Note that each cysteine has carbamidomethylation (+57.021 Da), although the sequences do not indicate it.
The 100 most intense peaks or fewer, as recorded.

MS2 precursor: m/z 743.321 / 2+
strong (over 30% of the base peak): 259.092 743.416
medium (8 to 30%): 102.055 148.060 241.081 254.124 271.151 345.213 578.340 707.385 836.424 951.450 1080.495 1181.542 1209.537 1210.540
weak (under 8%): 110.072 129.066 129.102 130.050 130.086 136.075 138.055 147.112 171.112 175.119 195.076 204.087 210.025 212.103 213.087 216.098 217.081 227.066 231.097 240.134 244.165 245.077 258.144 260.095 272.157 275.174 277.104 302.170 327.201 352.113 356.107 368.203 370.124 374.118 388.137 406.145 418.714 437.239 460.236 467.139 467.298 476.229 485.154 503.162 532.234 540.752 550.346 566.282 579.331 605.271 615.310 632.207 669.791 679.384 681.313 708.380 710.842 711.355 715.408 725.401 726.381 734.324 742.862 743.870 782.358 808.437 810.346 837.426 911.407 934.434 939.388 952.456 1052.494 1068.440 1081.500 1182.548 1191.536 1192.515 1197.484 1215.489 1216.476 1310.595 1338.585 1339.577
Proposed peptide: NRPPLEEDEEEE - 99%
PTMs: none | Chemical formula: C60H92N16O28 | Intensity explained: 60% | Bond coverage: 9 of 11 | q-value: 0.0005 | Source protein: Integrin alpha-IIb (Itga2b, Q9QUM0) | Species: Mus musculus | Measured neutral mass: 1484.627 Da | Order not fixed by the main ion series: N1-R2, P4-L5
Identified fragments: 148.06 = y1 | 277.10 = y2 | 406.15 = y3 | 1215.49 = y10 | 271.15 = b2 | 368.20 = b3 | 578.34 = b5 | 707.39 = b6 | 836.42 = b7 | 418.71 = b7 2+ | 951.45 = b8 | 476.23 = b8 2+ | 1080.50 = b9 | 540.75 = b9 2+ | 1209.54 = b10 | 605.27 = b10 2+ | 1338.59 = b11 | 669.79 = b11 2+ | 130.05 = y1-H2O | 259.09 = y2-H2O | 388.14 = y3-H2O | 632.21 = y5-H2O | 1197.48 = y10-H2O | 254.12 = b2-NH3 | 934.43 = b8-NH3 | 532.23 = b9-NH3 2+ | 1191.54 = b10-H2O | 1192.52 = b10-NH3 | 550.35 = a5 | 679.38 = a6 | 1052.49 = a9 | 1181.54 = a10 | 217.08 = internal ED-CO | 227.07 = internal ED-H2O | 245.08 = internal ED | 356.11 = internal EED-H2O | 374.12 = internal EED | 437.24 = internal PPLE | 503.16 = internal EEDE | 566.28 = internal PPLEE | 681.31 = internal PPLEED | 102.06 = imm(E) | 260.10 = y2-H2O M+1 | 272.16 = b2 M+1 | 837.43 = b7 M+1 | 952.46 = b8 M+1 | 1081.50 = b9 M+1 | 1182.55 = a10 M+1 | 1210.54 = b10 M+1 | 1339.58 = b11 M+1

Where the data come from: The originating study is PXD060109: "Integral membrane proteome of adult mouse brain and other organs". Species of origin: Mus musculus. Experimental condition: genotype: wild type; material: lung; extract: integral membrane fraction (carbonate-extracted); time: adult. Protein digestion was performed with trypsin.